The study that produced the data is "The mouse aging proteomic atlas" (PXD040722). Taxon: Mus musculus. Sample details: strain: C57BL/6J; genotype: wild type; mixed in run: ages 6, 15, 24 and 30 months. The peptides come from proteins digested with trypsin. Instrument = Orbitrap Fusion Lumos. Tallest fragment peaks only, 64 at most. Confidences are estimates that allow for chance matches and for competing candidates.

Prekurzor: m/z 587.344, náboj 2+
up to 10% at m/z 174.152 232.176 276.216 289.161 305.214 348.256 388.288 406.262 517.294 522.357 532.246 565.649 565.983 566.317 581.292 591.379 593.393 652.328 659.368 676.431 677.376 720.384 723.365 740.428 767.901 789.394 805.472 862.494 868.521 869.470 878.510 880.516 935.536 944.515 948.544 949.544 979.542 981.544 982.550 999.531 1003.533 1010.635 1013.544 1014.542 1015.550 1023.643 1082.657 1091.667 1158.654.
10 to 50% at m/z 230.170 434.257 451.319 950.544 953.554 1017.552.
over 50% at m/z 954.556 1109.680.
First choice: (+42.01)-LPAQEAAK(+304.21)
Reliability: 0.90
Share of listed intensity explained: 9%
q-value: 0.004
Neutral mass: 1172.673 Da
Residues whose order the peaks leave open: L1-E5
Fragment matches:
- y1+, 451.32
- y2+, 522.36
- y3+, 593.39
- b5+, 581.29
- b6+, 652.33
- b7+, 723.37
- cleaved tag, 305.21